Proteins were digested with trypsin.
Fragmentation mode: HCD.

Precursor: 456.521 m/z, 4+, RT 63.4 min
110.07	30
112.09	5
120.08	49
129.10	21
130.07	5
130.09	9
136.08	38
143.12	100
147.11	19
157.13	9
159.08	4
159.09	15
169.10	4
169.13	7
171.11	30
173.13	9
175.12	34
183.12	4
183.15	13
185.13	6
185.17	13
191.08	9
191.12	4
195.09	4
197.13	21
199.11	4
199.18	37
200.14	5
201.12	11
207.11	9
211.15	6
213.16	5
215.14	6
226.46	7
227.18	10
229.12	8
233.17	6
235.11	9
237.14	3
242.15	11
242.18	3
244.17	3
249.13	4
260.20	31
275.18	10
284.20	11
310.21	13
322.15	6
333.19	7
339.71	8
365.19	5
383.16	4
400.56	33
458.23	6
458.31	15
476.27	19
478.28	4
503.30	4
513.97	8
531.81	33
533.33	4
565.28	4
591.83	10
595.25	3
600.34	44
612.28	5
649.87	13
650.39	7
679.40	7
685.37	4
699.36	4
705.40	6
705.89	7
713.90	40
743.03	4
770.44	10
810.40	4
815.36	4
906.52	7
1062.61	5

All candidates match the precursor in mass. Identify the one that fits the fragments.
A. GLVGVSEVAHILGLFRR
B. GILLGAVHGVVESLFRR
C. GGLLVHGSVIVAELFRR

GILLGAVHGVVESLFRR, option B.

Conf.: 0.99
Peak assignments:
mz,ion
175.12,y1
339.71,y5^2+
906.52,y7
503.30,y8^2+
1062.61,y9
531.81,y9^2+
600.34,y10^2+
400.56,y10^3+
649.87,y11^2+
713.90,y13^2+
476.27,y13^3+
770.44,y14^2+
513.97,y14^3+
171.11,b2
284.20,b3
591.83,y10-NH3^2+
705.40,y13-NH3^2+
143.12,a2
173.13,internal-SL-CO
183.12,internal-SL-H2O
195.09,internal-HG
199.18,internal-IL-CO
201.12,internal-SL
227.18,internal-IL
229.12,internal-VE
237.14,internal-VH
242.15,internal-LGA
365.19,internal-GAVH
110.07,imm. H
112.09,imm. R-NH3
120.08,imm. F
705.89,y13-NH3^2+ iso1